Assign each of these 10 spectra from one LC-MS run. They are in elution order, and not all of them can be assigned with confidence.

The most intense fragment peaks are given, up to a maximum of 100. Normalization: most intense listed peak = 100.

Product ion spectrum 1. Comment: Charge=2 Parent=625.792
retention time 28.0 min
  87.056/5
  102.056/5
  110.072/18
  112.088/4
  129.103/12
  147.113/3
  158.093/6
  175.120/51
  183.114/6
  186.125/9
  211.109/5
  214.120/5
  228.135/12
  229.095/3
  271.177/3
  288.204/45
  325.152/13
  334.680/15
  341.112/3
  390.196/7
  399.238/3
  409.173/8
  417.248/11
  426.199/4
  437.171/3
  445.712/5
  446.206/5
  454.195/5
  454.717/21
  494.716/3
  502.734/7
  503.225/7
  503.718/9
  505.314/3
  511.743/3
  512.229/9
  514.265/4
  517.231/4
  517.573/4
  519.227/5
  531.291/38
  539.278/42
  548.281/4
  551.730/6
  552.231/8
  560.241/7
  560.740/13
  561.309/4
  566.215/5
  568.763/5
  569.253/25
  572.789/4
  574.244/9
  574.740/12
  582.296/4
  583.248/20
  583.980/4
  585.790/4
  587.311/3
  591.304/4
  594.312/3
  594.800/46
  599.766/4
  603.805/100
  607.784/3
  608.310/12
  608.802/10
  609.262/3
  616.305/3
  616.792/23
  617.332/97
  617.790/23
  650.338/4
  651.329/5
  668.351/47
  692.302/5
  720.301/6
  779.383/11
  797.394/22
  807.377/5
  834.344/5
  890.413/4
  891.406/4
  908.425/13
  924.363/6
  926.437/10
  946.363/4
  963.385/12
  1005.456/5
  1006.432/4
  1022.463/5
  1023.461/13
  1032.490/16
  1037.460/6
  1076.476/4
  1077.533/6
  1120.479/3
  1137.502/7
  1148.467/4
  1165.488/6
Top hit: LNN(-nh3)EEHNELR
Chance of being right: 75%
Peak identities: y(1) at 175.120 | y(5) at 668.351 | y(2) at 288.204 | y(4) at 531.291 | y(9) 2+ at 569.253 | parent-H2O 2+ at 616.792 | y(6) at 797.394 | y(7)-H2O 2+ at 454.717 | imm. H at 110.072 | y(5) 2+ at 334.680 | b(3) at 325.152 | y(8) at 1023.461 | y(9)-NH3 2+ at 560.740 | y(7)-H2O at 908.425 | b(2) at 228.135 | b(8) at 963.385 | y(6)-H2O at 779.383 | y(3) at 417.248 | y(7) at 926.437 | y(8) 2+ at 512.229 | y(8)-NH3 2+ at 503.718 | y(8)-H2O 2+ at 503.225 | y(6)-H2O 2+ at 390.196 | y(9) at 1137.502 | b(6) at 720.301 | y(1)-NH3 at 158.093 | b(4) at 454.195 | y(5)-NH3 at 651.329 | b(2)-NH3 at 211.109 | imm. E at 102.056 | b(7) at 834.344 | b(5)-NH3 at 566.215 | imm. N at 87.056 | a(6) at 692.302 | b(8)-NH3 at 946.363 | y(4)-NH3 at 514.265 | b(9) at 1076.476 | imm. R-NH3 at 112.088 | y(8)-NH3 at 1006.432 | y(5)-H2O at 650.338 | a(4) at 426.199 | y(2)-NH3 at 271.177 | y(3)-H2O at 399.238 | b(4)-NH3 at 437.171 | NN(-nh3)E internal at 341.112 | y(9)-NH3 at 1120.479

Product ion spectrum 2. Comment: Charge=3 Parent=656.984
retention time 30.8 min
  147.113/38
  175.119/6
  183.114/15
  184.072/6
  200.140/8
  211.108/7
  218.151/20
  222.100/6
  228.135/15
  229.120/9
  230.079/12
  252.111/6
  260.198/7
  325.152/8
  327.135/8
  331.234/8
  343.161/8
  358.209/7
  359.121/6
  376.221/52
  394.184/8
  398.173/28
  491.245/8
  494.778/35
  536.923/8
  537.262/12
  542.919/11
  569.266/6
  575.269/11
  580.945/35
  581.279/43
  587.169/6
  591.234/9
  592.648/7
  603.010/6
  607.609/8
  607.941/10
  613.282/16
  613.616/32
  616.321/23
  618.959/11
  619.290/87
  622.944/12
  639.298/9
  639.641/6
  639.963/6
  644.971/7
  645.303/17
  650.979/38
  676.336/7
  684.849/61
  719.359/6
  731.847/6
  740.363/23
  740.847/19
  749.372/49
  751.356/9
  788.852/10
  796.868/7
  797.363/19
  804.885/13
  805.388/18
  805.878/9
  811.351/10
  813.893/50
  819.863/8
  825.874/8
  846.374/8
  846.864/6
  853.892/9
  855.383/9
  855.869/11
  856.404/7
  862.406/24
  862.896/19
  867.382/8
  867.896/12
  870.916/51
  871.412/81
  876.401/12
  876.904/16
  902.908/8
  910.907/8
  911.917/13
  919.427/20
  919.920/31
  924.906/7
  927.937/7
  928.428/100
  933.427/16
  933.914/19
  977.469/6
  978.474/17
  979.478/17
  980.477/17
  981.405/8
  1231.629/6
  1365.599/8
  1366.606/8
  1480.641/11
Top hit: LNN(deam)EEHNELREVDGTAK
Chance of being right: 85%
Other possibilities: LN(deam)NEEHNELREVDGTAK - 10%
Same sequence; the site is what is uncertain.
Mods: deamidation on N3
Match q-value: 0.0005
Protein match: Receptor-interacting serine/threonine-protein kinase 1 (RIPK1, Q13546)
Protein positions: 168-184
Peak identities for the leading candidate: y(16) 2+ at 928.428 | y(16) 3+ at 619.290 | y(15) 2+ at 871.412 | y(12) 2+ at 684.849 | y(4) at 376.221 | y(14) 2+ at 813.893 | y(13) 2+ at 749.372 | y(1) at 147.113 | parent-H2O 3+ at 650.979 | y(9) 2+ at 494.778 | y(16)-NH3 2+ at 919.920 | y(15)-H2O 2+ at 862.406 | y(11) 2+ at 616.321 | y(13)-H2O 2+ at 740.363 | y(2) at 218.151 | y(16)-H2O 2+ at 919.427 | b(13) 2+ at 797.363 | y(15)-NH3 2+ at 862.896 | y(14)-H2O 2+ 13C at 805.388 | b(15) 2+ 13C at 876.904 | b(2) at 228.135 | b(16) 2+ at 911.917 | y(14)-H2O 2+ at 804.885 | NN(deam) internal at 230.079 | b(15) 2+ at 876.401 | b(13)-NH3 2+ at 788.852 | EV internal at 229.120 | y(5) at 491.245 | a(2) at 200.140 | b(16)-H2O 2+ at 902.908 | b(3)-H2O at 325.152 | b(3) at 343.161 | b(14) 2+ at 825.874 | y(4)-H2O at 358.209 | y(12)-NH3 2+ at 676.336 | b(2)-NH3 at 211.108 | HN internal at 252.111 | y(7) at 719.359 | y(11) at 1231.629 | NN(deam)E internal at 359.121

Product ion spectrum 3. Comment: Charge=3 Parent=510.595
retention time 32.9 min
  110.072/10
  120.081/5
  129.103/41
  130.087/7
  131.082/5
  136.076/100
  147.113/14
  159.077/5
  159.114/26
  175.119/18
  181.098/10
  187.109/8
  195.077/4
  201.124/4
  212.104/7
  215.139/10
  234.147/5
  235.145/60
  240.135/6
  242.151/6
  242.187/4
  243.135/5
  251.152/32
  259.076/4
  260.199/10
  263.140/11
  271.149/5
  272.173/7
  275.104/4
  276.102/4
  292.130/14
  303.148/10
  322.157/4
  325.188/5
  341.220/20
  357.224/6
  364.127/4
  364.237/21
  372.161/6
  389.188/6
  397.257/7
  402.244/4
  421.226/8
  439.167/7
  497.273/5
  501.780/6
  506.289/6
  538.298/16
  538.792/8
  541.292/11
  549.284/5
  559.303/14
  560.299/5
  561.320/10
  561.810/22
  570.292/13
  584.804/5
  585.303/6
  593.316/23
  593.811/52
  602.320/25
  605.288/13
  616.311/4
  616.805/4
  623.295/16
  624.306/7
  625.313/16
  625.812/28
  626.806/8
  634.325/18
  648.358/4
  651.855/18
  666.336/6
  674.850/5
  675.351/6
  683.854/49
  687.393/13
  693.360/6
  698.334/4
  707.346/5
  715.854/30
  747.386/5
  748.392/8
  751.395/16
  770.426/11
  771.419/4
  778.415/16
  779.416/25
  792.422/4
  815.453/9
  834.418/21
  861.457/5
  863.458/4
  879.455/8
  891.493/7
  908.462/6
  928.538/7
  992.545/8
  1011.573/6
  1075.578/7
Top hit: VYQM(ox)LQKWVM(diox)R
Chance of being right: 55%
Other possibilities: VYQM(ox)LQKW(diox)VMR - 35%
Same sequence; the site is what is uncertain.
Protein match: Receptor-interacting serine/threonine-protein kinase 1 (RIPK1, Q13546)
Protein positions: 628-638
Peak identities for the leading candidate: imm. Y at 136.076 | a(2) at 235.145 | y(10)-CH4SO 2+ at 683.854 | y(10) 2+ at 715.854 | y(9)-NH3 2+ at 625.812 | y(9)-CH4SO 2+ at 602.320 | y(9) 2+ at 634.325 | y(1) at 175.119 | y(4) at 623.295 | y(5) at 751.395 | y(8) 2+ at 570.292 | y(4)-H2O at 605.288 | b(2) at 263.140 | y(7) at 992.545 | y(6) at 879.455 | YQM(ox) internal at 439.167 | y(8)-CH4SO at 1075.578 | QM(ox)L internal at 389.188 | y(10)-NH3 2+ at 707.346

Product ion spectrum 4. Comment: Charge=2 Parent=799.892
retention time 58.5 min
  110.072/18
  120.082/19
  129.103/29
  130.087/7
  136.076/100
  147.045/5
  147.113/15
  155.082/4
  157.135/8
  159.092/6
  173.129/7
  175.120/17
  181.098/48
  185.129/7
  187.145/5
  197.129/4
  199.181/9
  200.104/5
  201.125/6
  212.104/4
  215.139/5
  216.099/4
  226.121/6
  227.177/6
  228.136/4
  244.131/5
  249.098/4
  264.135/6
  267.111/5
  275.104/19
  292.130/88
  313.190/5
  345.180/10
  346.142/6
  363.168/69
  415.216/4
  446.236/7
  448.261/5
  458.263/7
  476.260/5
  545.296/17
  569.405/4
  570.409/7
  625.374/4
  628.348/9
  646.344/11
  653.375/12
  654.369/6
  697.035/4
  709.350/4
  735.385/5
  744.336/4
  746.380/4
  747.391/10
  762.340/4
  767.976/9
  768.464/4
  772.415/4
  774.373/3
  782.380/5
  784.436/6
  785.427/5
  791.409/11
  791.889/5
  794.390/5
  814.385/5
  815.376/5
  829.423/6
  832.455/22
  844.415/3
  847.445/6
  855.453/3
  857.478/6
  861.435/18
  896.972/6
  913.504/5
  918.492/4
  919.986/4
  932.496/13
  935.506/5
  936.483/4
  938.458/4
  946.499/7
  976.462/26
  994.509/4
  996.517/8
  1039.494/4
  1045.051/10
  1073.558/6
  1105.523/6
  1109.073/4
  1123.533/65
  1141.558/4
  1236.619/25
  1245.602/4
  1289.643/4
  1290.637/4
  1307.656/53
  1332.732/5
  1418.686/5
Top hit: YQAIFDNTTSLTD(-h2o)K
Chance of being right: 85%
Mods: dehydration on D13
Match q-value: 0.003
Protein match: Receptor-interacting serine/threonine-protein kinase 1 (RIPK1, Q13546)
Protein positions: 572-585
Peak identities: imm. Y at 136.076 | b(2) at 292.130 | b(3) at 363.168 | y(10) at 1123.533 | y(12) at 1307.656 | y(1)-H2O at 129.103 | y(9) at 976.462 | y(11) at 1236.619 | b(2)-NH3 at 275.104 | imm. F at 120.082 | y(8) at 861.435 | y(5) at 545.296 | y(1) at 147.113 | y(6) at 646.344 | y(3) at 345.180 | y(7) at 747.391 | AI-CO internal at 157.135 | y(4) at 458.263 | SL-CO internal at 173.129 | AI internal at 185.129 | y(1)-NH3 at 130.087 | b(3)-NH3 at 346.142 | y(10)-H2O at 1105.523 | a(2) at 264.135 | y(2)-H2O at 226.121 | SL internal at 201.125 | LT internal at 215.139 | y(2) at 244.131 | LT-CO internal at 187.145 | y(13)-NH3 at 1418.686 | QAI internal at 313.190 | QA internal at 200.104 | y(13)-H2O 2+ at 709.350 | y(12)-NH3 at 1290.637 | NT internal at 216.099 | y(12)-H2O at 1289.643 | LT-H2O internal at 197.129 | y(8)-NH3 at 844.415

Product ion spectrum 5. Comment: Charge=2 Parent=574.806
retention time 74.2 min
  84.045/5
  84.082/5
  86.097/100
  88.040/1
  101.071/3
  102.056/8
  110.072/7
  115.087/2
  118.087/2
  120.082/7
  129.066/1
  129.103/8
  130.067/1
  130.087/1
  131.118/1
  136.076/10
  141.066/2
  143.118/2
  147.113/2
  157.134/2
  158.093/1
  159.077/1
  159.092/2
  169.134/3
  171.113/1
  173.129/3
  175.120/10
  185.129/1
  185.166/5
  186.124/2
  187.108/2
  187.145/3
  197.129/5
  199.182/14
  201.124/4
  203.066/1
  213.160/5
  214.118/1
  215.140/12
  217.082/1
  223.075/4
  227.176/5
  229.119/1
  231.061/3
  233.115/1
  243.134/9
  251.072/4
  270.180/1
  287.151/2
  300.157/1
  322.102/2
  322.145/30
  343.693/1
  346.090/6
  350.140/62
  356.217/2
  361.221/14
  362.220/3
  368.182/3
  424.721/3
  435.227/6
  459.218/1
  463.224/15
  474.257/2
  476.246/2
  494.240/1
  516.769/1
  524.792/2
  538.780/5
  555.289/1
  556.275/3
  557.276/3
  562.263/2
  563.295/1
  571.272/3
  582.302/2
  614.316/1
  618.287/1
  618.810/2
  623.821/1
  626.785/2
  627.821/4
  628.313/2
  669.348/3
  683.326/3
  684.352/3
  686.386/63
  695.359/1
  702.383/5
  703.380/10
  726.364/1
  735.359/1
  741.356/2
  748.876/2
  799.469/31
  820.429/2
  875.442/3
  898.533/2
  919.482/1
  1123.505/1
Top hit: C(triox)VVILPDSVR
Chance of being right: 85%
Mods: trioxidation on C1
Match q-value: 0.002
Protein match: Cystathionine beta-synthase (CBS, P35520)
Protein positions: 370-379
Peak identities: imm. L/I at 86.097 | y(6) at 686.386 | b(3) at 350.140 | y(7) at 799.469 | a(3) at 322.145 | b(4) at 463.224 | y(3) at 361.221 | IL-CO internal at 199.182 | y(1) at 175.120 | a(4) at 435.227 | IL internal at 227.176 | VI-CO internal at 185.166 | VI internal at 213.160 | a(2) at 223.075 | b(2) at 251.072 | y(5)-NH3 at 556.275 | SV internal at 187.108 | y(5) 2+ at 287.151 | y(4) at 476.246 | y(8) at 898.533 | y(6) 2+ at 343.693 | DS internal at 203.066 | y(4)-NH3 at 459.218 | imm. D at 88.040 | y(5)-H2O at 555.289 | y(1)-NH3 at 158.093

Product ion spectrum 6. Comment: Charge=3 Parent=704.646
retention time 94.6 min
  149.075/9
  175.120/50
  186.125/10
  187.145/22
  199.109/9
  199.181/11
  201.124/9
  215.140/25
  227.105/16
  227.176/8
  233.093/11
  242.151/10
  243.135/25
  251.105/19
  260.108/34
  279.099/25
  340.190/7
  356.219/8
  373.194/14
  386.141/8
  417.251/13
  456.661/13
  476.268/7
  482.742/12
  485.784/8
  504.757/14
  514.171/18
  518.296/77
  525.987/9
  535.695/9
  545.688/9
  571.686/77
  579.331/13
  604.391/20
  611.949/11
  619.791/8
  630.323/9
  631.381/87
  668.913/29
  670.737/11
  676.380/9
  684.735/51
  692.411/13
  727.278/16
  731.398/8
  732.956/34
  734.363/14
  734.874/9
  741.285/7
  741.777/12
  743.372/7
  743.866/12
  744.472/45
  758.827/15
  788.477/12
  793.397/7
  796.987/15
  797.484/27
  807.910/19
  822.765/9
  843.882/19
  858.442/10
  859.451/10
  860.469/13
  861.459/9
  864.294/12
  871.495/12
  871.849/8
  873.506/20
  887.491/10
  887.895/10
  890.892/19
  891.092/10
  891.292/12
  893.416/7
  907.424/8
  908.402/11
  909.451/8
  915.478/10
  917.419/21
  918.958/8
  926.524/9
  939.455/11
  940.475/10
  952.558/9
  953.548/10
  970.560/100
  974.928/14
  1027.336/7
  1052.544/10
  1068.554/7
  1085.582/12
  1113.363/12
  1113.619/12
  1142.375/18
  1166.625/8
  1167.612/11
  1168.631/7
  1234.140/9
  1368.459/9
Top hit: YDFGIYDDDPEIITLER plus a calcium ion in place of two protons (+37.947 Da), site not determined
Chance of being right: 90%
Protein match: DnaJ homolog subfamily C member 10 (DNAJC10, Q8IXB1)
Protein positions: 120-136
Peak identities: y(8) at 970.560 | y(5) at 631.381 | y(4) at 518.296 | y(1) at 175.120 | y(6) at 744.472 | b(2) at 279.099 | y(15) 2+ at 917.419 | y(7) at 873.506 | y(14) 2+ at 843.882 | a(2) at 251.105 | b(9) at 1142.375 | y(12) 2+ at 758.827 | y(16) 2+ at 974.928 | y(3) at 417.251 | y(9) at 1085.582 | y(15) 3+ at 611.949 | y(15)-H2O 2+ at 908.402 | y(8)-NH3 at 953.548 | b(11) at 1368.459 | y(8)-H2O at 952.558 | y(8) 2+ at 485.784 | EII internal at 356.219 | y(9)-NH3 at 1068.554 | PEI internal at 340.190 | b(8) at 1027.336

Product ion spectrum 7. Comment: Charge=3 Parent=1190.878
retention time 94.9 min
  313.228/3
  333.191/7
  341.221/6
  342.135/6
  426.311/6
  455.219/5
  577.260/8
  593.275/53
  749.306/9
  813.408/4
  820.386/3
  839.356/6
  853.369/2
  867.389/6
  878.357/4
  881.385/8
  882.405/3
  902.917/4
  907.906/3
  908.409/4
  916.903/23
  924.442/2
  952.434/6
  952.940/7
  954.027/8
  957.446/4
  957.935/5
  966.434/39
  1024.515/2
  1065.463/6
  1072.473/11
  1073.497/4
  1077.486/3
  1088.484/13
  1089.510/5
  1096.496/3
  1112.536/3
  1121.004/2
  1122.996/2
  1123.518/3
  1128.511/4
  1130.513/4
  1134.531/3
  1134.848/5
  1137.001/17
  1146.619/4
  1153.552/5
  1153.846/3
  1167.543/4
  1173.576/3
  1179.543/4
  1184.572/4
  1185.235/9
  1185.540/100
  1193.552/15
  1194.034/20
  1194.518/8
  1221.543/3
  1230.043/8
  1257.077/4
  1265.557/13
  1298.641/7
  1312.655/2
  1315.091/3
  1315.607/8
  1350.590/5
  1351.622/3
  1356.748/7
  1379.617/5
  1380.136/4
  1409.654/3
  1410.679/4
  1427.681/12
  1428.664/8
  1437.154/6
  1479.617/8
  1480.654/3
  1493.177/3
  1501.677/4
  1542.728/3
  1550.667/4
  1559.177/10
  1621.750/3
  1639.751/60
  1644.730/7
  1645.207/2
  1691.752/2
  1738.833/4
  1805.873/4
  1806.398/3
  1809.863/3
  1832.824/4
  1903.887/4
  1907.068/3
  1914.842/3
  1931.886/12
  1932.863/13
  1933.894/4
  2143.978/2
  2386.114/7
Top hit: LGLGIDEDEVAAEEPNAAVPDEIPPLEGDEDASR with a potassium ion in place of a proton (+37.956 Da) (unlocalised)
Chance of being right: 90%
Protein match: Heat shock protein HSP 90-beta (HSP90AB1, P08238)
Protein positions: 686-719
Peak identities: y(11) at 1185.540 | y(15) at 1639.751 | y(11) 2+ at 593.275 | y(10) at 1088.484 | y(24) 2+ at 1265.557 | b(19) at 1931.886 | y(13) at 1427.681 | y(29) 2+ at 1559.177 | y(7) at 749.306 | y(22) 2+ at 1194.518 | b(14) at 1479.617 | y(23) 2+ at 1230.043 | y(5) at 577.260 | y(12) at 1298.641 | y(3) at 333.191 | b(23) at 2386.114 | b(4) at 341.221 | PDE internal at 342.135 | y(27) 2+ at 1437.154 | PDEI internal at 455.219 | y(26) 2+ at 1379.617 | y(29)-NH3 2+ at 1550.667 | a(19) at 1903.887 | y(11)-H2O at 1167.543 | y(28) 2+ at 1501.677 | y(16) at 1738.833 | b(8) at 813.408 | b(18) at 1832.824 | y(8) at 878.357 | y(14) at 1542.728 | y(15) 2+ at 820.386 | y(23)-NH3 2+ at 1221.543 | y(25) 2+ at 1315.091 | a(4) at 313.228 | y(13)-H2O at 1409.654 | y(17) at 1809.863 | b(11) at 1112.536 | b(19)-NH3 at 1914.842 | y(15)-H2O at 1621.750 | y(32)-H2O 2+ at 1691.752 | b(21) at 2143.978 | b(13) at 1312.655 | b(9)-H2O at 924.442 | y(21)-H2O 2+ at 1121.004

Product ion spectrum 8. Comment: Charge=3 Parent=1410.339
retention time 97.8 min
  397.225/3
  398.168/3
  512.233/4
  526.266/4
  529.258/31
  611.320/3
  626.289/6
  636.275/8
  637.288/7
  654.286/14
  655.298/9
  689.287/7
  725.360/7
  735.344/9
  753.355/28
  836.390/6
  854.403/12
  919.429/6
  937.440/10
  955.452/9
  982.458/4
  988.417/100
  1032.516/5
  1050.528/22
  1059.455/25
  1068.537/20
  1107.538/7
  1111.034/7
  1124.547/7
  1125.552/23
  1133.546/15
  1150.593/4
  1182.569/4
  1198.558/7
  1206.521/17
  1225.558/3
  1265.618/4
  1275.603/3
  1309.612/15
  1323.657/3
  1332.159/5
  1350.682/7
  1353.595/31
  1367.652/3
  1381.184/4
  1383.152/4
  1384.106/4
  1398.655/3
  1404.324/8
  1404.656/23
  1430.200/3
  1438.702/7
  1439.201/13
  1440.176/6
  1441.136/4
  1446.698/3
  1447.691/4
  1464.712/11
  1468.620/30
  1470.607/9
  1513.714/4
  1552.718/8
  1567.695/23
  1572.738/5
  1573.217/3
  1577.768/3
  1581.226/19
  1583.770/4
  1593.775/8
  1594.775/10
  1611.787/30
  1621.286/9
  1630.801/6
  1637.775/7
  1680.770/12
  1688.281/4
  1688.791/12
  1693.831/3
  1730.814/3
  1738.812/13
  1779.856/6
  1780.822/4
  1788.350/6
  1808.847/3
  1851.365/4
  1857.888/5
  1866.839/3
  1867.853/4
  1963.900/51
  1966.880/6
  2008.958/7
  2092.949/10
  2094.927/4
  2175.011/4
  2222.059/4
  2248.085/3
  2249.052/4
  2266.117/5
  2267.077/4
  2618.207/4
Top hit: ESVNSHVTTLGPQNFPANDKEPWLVDFFAPW(ox)C(cam)PPC(cam)R
Chance of being right: 65%
Other possibilities: ESVNSHVTTLGPQNFPANDKEPWLVDFFAP(ox)WC(cam)PPC(cam)R - 10%
Same sequence; the site is what is uncertain.
Peak identities for the leading candidate: y(7) at 988.417 | y(15) at 1963.900 | y(10) at 1353.595 | y(4) at 529.258 | b(15) at 1611.787 | y(11) at 1468.620 | b(7) at 753.355 | y(8) at 1059.455 | parent-NH3 3+ at 1404.656 | b(11) at 1125.552 | y(12) at 1567.695 | b(10)-H2O at 1050.528 | b(10) at 1068.537 | y(26) 2+ at 1581.226 | y(9) at 1206.521 | b(21) 2+ at 1133.546 | y(21) 2+ at 1309.612 | b(6) at 654.286 | b(26) 2+ 13C at 1439.201 | y(29) 2+ at 1738.812 | y(13) at 1680.770 | y(28) 2+ 13C at 1688.791 | b(8) at 854.403 | b(14) at 1464.712 | b(9)-H2O at 937.440 | y(16) at 2092.949 | b(15)-NH3 at 1594.775 | b(29) 2+ at 1621.286 | b(7)-H2O at 735.344 | b(9) at 955.452 | b(6)-H2O at 636.275 | y(25) 2+ at 1552.718 | parent-H2O 3+ at 1404.324 | b(15)-H2O at 1593.775 | y(17) 2+ at 1111.034 | y(5) at 689.287 | b(19) at 2008.958 | y(27) 2+ at 1637.775 | b(21)-H2O 2+ at 1124.547 | b(26) 2+ at 1438.702 | b(11)-H2O at 1107.538 | a(7) at 725.360 | b(13) at 1350.682 | b(8)-H2O at 836.390 | y(30) 2+ at 1788.350 | a(6) at 626.289 | y(23) 2+ at 1440.176 | b(17) at 1779.856 | y(26)-NH3 2+ at 1572.738 | b(21)-NH3 at 2249.052 | y(28) 2+ at 1688.281 | b(10)-NH3 2+ at 526.266 | b(25) 2+ at 1381.184 | y(21) at 2618.207 | y(22) 2+ at 1383.152 | y(4)-NH3 at 512.233 | y(14) 13C at 1867.853 | y(15) 2+ at 982.458 | b(14)-NH3 at 1447.691 | y(19) 2+ at 1225.558 | PWLVD internal at 611.320 | b(14)-H2O at 1446.698 | PAND internal at 398.168 | b(26)-NH3 2+ at 1430.200 | y(14) at 1866.839 | b(21)-H2O at 2248.085 | PWL internal at 397.225

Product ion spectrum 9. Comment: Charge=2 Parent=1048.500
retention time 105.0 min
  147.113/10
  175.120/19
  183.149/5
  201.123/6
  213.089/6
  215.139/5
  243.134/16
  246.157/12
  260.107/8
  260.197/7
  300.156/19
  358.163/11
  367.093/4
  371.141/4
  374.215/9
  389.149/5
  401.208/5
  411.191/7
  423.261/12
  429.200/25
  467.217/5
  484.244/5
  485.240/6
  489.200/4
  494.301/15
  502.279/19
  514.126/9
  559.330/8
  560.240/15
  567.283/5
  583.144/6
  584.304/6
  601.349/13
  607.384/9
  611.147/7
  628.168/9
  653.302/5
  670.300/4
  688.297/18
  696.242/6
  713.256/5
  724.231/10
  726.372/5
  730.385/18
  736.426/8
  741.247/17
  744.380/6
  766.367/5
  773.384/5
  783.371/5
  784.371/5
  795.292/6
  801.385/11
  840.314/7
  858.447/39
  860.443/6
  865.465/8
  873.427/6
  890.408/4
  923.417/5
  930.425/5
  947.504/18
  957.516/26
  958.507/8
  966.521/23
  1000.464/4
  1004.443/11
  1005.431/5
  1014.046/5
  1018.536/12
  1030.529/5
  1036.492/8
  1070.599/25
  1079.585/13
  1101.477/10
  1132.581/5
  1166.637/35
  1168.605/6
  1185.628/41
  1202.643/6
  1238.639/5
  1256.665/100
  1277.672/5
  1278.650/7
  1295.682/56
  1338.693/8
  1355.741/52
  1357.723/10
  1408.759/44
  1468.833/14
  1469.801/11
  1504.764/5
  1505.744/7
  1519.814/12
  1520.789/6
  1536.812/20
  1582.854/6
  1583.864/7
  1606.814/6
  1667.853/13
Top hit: SC(triox)QM(ox)NLVADLVQEVQQAR
Chance of being right: 85%
Mods: trioxidation on C2 and oxidation on M4
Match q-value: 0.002
Protein match: FAS-associated death domain protein (FADD, Q13158)
Protein positions: 167-184
Peak identities: y(11) at 1256.665 | y(12) at 1355.741 | y(10) at 1185.628 | y(7) at 858.447 | y(8) at 957.516 | y(9) at 1070.599 | y(4) at 502.279 | ADL internal at 300.156 | y(1) at 175.120 | y(6) at 730.385 | b(6) at 741.247 | y(13) at 1468.833 | y(5) at 601.349 | y(2) at 246.157 | b(6)-NH3 at 724.231 | b(4) at 514.126 | y(3) at 374.215 | b(5) at 628.168 | y(12)-NH3 at 1338.693 | y(15) 2+ at 865.465 | b(5)-NH3 at 611.147 | y(14) 13C at 1583.864 | b(7) at 840.314 | y(14) at 1582.854 | y(4)-NH3 at 485.240 | y(10)-NH3 at 1168.605 | y(5)-NH3 at 584.304 | y(11)-H2O at 1238.639 | b(3) at 367.093

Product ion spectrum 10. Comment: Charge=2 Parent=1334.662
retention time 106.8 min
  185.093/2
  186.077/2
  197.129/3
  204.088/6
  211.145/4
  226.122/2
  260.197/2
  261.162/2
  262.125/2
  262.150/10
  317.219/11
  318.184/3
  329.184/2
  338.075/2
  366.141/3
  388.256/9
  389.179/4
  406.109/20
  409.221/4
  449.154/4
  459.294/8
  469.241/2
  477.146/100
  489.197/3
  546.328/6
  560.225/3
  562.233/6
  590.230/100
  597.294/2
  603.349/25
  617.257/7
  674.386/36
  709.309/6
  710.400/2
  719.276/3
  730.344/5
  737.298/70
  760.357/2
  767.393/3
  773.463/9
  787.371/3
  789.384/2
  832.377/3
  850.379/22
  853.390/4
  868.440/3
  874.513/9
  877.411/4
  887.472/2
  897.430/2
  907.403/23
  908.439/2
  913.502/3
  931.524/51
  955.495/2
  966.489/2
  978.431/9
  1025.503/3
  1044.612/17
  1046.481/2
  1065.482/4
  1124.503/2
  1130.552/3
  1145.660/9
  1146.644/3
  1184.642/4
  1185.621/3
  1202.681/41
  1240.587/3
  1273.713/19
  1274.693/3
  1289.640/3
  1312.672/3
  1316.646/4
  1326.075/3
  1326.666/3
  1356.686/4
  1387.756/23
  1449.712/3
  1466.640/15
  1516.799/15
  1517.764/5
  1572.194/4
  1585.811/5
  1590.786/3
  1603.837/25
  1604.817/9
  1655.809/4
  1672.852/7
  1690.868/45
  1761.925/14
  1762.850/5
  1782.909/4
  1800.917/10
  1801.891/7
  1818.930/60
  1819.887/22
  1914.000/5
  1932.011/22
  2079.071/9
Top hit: C(pyrocam)DFALFLGASSENAGTLGTVAGSAAGLK
Chance of being right: 70%
Peak identities: b(4) at 477.146 | b(5) at 590.230 | b(6) at 737.298 | y(21) at 1818.930 | y(11) at 931.524 | y(19) at 1690.868 | y(14) at 1202.681 | y(8) at 674.386 | y(7) at 603.349 | y(18) at 1603.837 | y(16) at 1387.756 | b(8) at 907.403 | b(7) at 850.379 | y(22) at 1932.011 | b(3) at 406.109 | y(15) at 1273.713 | y(12) at 1044.612 | y(17) at 1516.799 | b(14) at 1466.640 | y(20) at 1761.925 | y(3) at 317.219 | y(21)-H2O at 1800.917 | y(13) at 1145.660 | y(9) at 773.463 | b(9) at 978.431 | y(10) at 874.513 | y(4) at 388.256 | y(23) at 2079.071 | y(5) at 459.294 | y(19)-H2O at 1672.852 | y(21)-NH3 at 1801.891 | a(6) at 709.309 | a(5) at 562.233 | y(6) at 546.328 | y(22)-H2O at 1914.000 | y(18)-H2O at 1585.811 | b(10) at 1065.482 | a(4) at 449.154 | y(11)-H2O at 913.502 | FLG internal at 318.184 | b(7)-H2O at 832.377 | LGAS internal at 329.184 | y(2) at 260.197 | LF internal at 261.162

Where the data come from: This sample is of Homo sapiens origin. The protease used was trypsin. The peptide ions were fragmented by HCD; the mass spectrometer was Orbitrap Fusion.